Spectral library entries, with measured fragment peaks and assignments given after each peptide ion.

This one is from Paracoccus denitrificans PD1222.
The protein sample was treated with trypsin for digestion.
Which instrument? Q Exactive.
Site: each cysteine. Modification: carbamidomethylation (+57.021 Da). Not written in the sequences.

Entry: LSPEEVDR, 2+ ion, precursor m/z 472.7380
831.383=4.1 (y7)
744.353=35.2 (y6)
716.394=5.9
647.300=29.0 (y5)
629.292=2.9 (y5-H2O)
601.365=3.9
518.258=30.3 (y4)
500.250=1.9 (y4-H2O)
416.198=4.3 (y7++)
389.215=9.6 (y3)
374.239=2.3
372.680=100.0 (y6++)
363.675=3.5 (y6-H2O++)
356.147=3.9 (internal-PEE)
343.160=2.9
290.147=3.1 (y2)
275.172=4.8
228.135=3.6
227.103=15.5 (internal-PE)
215.103=2.0 (internal-VD)
204.135=2.2
201.124=17.6 (b2)
199.108=15.9 (internal-PE-CO)
175.119=20.9 (y1)
173.129=28.2 (a2)
173.056=2.1
167.081=1.8
166.087=3.2
157.098=4.6
155.118=4.7
129.103=7.6
129.066=3.0
125.108=3.3
115.087=2.3
112.088=1.9 (imm. R-NH3)
102.056=1.8 (imm. E)
86.097=43.9 (imm. L/I)
84.081=2.9
72.082=29.6 (imm. V)
70.066=62.6 (imm. P)
Estimated confidence: secure, 99%

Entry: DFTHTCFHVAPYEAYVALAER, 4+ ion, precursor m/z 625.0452
1225.667=7.3
1216.523=30.1 (b10)
1154.624=11.4
1153.623=7.0
1145.483=14.8 (b9)
1046.415=7.4 (b8)
897.490=6.0
896.485=6.0
844.928=11.0
838.862=42.3 (b14++)
821.453=10.7 (y7)
803.343=32.8 (b13++)
783.400=7.5
771.395=10.5
738.820=9.3 (b12++)
735.875=11.2
678.858=5.5
658.389=38.2 (y6)
657.289=5.3 (b11++)
613.335=8.8
608.764=20.8 (b10++)
573.245=6.3 (b9++)
559.321=100.0 (y5)
523.712=7.9 (b8++)
488.283=46.4 (y4)
461.204=29.8 (internal-APYE)
390.166=17.2 (internal-PYE)
375.199=31.6 (y3)
364.150=5.5 (b3)
358.173=5.8 (y3-NH3)
333.156=8.3
304.162=6.8 (y2)
261.124=13.2 (internal-PY)
235.144=6.4
235.108=6.5 (a2)
233.129=10.7 (internal-PY-CO)
219.113=7.1
191.118=7.3
185.129=21.5 (internal-AL)
175.119=21.6 (y1)
Estimated confidence: secure, 99%

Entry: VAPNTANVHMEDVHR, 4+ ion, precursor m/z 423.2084
923.416=40.4 (y7)
786.356=64.5 (y6)
731.404=30.0
711.832=20.8 (y12++)
703.323=14.0 (y12-NH3++)
660.372=52.0
655.315=53.2 (y5)
654.809=19.6 (y11++)
604.286=24.7 (y10++)
597.299=10.9 (internal-PNTANV)
568.768=24.5 (y9++)
555.239=12.1
531.325=30.9
526.273=20.9 (y4)
513.177=9.8 (internal-HMED)
511.746=11.9 (y8++)
507.242=12.5 (y13+++)
501.568=9.7
498.230=9.8 (internal-PNTAN)
462.212=50.1 (y7++)
430.278=11.3
411.247=35.5 (y3)
380.933=14.7 (y13++++ 13C)
380.682=19.8 (y13++++)
317.193=16.4
312.178=44.1 (y2)
287.135=12.8 (internal-NTA)
216.098=16.0 (internal-NT)
212.103=37.6 (internal-PN)
206.127=60.1 (y3++)
188.103=11.6 (internal-NT-CO)
185.129=33.3
184.108=14.5 (internal-PN-CO)
175.119=62.3 (y1)
171.113=56.7 (b2)
167.082=23.3
157.134=42.2
156.593=20.7 (y2++)
145.097=10.9
143.118=100.0 (a2)
Estimated confidence: secure, 99%